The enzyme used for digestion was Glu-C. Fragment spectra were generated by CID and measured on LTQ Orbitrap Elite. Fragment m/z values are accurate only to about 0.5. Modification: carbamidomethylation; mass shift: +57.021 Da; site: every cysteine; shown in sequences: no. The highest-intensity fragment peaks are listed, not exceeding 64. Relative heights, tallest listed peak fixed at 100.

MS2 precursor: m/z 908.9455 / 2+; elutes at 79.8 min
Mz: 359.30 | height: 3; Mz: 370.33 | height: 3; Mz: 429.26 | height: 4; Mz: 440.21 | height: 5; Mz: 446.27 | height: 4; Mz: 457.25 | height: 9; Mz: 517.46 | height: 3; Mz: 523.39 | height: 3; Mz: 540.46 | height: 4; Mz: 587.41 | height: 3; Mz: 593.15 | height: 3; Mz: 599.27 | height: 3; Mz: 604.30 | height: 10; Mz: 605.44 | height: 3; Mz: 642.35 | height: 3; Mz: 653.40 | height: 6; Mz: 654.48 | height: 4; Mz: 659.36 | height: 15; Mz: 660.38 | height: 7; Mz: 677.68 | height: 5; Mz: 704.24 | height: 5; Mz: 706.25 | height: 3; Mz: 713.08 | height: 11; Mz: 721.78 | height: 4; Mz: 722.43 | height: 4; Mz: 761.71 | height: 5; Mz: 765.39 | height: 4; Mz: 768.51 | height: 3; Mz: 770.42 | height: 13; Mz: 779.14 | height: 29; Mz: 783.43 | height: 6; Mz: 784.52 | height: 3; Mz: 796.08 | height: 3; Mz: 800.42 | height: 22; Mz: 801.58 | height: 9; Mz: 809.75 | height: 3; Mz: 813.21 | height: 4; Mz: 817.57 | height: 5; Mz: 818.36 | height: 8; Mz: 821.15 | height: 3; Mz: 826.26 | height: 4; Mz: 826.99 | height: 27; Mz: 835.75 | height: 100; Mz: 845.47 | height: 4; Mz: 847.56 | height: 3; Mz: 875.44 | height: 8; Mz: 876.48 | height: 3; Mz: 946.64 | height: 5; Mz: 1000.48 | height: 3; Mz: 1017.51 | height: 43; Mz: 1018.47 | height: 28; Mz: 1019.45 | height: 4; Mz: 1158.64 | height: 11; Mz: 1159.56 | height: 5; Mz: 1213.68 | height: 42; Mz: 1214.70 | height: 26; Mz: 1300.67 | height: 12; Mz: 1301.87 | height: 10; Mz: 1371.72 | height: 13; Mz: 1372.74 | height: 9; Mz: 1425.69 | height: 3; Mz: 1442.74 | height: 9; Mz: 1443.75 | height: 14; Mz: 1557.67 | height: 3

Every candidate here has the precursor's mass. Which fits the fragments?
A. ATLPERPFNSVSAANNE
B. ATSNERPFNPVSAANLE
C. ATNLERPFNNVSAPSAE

Option B, ATSNERPFNPVSAANLE. The b and y ion matches total 6 for A, 17 for B and 3 for C.

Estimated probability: 99%
Marked peaks:
835.75: b16++
1017.51: b9+
1213.68: b11+
1018.47: b9+ isotope
1214.70: b11+ isotope
800.42: y8+
659.36: b6+
1443.75: y13+
1371.72: b13+
1300.67: b12+
1158.64: y11+
604.30: y6+
1442.74: b14+
1372.74: b13+ isotope
801.58: y8+ isotope
875.44: a8+
660.38: b6+ isotope
783.43: y8-NH3+
1159.56: y11+ isotope
429.26: y4-NH3+
446.27: y4+
1000.48: b9-NH3+
784.52: y8-NH3+ isotope
642.35: b6-NH3+
605.44: y6+ isotope